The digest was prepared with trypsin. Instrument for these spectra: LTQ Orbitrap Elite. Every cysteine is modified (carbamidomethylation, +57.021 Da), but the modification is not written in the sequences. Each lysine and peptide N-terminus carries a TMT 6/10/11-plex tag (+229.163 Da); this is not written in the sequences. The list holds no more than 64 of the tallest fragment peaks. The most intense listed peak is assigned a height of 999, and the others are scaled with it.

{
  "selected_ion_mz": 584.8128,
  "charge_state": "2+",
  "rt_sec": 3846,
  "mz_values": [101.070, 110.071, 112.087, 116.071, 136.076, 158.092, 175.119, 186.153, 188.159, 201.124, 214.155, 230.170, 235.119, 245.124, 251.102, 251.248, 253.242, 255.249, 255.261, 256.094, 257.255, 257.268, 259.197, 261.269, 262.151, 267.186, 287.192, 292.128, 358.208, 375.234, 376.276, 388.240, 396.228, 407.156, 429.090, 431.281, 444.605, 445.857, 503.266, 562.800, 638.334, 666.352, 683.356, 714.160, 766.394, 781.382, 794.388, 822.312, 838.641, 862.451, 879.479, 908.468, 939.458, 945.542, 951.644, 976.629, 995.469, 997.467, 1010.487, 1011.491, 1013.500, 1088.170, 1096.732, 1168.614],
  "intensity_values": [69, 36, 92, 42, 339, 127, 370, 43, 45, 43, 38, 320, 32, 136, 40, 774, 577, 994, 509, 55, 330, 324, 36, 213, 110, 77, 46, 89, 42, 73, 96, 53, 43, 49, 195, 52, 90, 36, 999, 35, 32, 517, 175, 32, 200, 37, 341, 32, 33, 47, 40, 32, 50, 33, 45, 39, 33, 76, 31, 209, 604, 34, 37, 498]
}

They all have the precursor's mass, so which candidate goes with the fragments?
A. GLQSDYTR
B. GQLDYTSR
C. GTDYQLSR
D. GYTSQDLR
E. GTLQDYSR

Answer: C
The matched b and y ions number 2 for A, 3 for B, 9 for C, 4 for D and 5 for E.

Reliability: 99%
Annotated peaks: y(1) = 175.119; y(2) = 262.151; y(3) = 375.234; y(5) = 666.352; y(6) = 781.382; b(1) = 287.192; b(2) = 388.240; b(3) = 503.266; b(5) = 794.388; y(1)-NH3 = 158.092; y(2)-NH3 = 245.124; y(3)-NH3 = 358.208; a(1) = 259.197; a(5) = 766.394; p = 1168.614; int DYQ = 407.156; Q immonium = 101.070; R-NH3 immonium = 112.087; Y immonium = 136.076; intact tag = 230.170